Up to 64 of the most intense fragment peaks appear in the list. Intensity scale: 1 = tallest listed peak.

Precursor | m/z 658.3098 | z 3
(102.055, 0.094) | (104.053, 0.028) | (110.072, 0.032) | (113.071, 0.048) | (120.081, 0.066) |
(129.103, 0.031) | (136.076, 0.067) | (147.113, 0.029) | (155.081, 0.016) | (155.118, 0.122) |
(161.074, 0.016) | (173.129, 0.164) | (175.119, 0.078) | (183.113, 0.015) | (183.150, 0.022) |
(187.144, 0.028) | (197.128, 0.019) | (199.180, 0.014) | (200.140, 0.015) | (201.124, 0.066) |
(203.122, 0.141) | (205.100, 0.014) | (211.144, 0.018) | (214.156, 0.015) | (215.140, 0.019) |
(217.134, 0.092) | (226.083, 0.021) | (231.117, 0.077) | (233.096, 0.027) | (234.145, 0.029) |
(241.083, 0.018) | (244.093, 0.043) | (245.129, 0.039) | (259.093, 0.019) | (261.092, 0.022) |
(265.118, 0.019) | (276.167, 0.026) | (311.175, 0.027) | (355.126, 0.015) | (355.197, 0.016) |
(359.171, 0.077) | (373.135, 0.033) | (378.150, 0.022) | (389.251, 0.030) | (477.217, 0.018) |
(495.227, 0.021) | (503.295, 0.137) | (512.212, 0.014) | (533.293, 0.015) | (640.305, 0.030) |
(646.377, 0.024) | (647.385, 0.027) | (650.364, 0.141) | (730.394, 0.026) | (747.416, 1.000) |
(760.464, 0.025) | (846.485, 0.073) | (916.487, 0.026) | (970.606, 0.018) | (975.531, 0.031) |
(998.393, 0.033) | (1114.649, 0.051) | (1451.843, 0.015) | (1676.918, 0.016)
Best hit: VMYTMENEEVPFNITR 99%
Modified residues: none
Molecular formula: C86H133N21O28S2
Mass error: +0.3 ppm
Share of listed intensity explained: 73%
Backbone bonds with an ion: 10 of 15
From protein: GTPase Obg (obg, P20964)
Residues: 347-362
Species: Bacillus subtilis
Observed mass: 1971.908 Da
Residues the ladder does not order: V1-M2, Y3-T4, M5-E8
Matched peaks:
- 102.055: Imm-E
- 104.053: Imm-M
- 120.081: Imm-F
- 136.076: Imm-Y
- 175.119: y_1
- 187.144: IT-CO internal
- 197.128: VP internal
- 203.122: a_2
- 205.100: TM-CO internal
- 215.140: IT internal
- 217.134: PF-CO internal
- 226.083: EN-H2O internal
- 231.117: b_2
- 233.096: TM internal
- 241.083: EE-H2O internal
- 244.093: EN internal
- 245.129: PF internal
- 259.093: EE internal
- 261.092: ME internal
- 265.118: YT internal
- 276.167: y_2
- 355.126: ENE-H2O internal
- 359.171: PFN internal
- 373.135: ENE internal
- 389.251: y_3
- 477.217: b_4-H2O
- 495.227: b_4
- 503.295: y_4
- 650.364: y_5
- 730.394: y_6-NH3
- 747.416: y_6
- 846.485: y_7
- 975.531: y_8
- 998.393: b_8

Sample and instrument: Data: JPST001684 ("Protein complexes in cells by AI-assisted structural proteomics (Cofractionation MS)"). The origin of the sample is Bacillus subtilis subsp. subtilis str. 168. Sample details: strain: 168. The proteins had been digested by trypsin. MS instrument: Q Exactive.